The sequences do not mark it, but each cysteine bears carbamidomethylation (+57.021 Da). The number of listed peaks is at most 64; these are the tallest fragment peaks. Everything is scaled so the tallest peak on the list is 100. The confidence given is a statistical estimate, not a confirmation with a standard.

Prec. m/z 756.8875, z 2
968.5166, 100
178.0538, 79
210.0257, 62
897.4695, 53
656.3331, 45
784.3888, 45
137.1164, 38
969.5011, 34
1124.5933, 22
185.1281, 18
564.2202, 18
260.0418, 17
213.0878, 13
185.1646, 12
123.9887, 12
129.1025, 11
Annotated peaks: 185.1281 = y1, 656.3331 = y6, 784.3888 = y7, 897.4695 = y8, 968.5166 = y9, 1124.5933 = y11
What it could be:
- ASTEGVAIQGQQGTR[Label:13C(6)15N(4)] 90%
Modifications: a heavy SILAC label on R15
Mass error: +2.4 ppm
Matched intensity: 49%
Observed mass: 1511.760 Da
Residues whose order the peaks leave open: A1-E4, G5-V6, G10-T14

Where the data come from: Sample details: organism: Homo sapiens; hepatitis C virus; strain: Huh7.5; material: cell lysate streptavidin pull-down; extract: biotinylated proteins, streptavidin enrichment, in-gel trypsin digest. Digest: trypsin. Fragmentation: HCD; instrument: Q Exactive.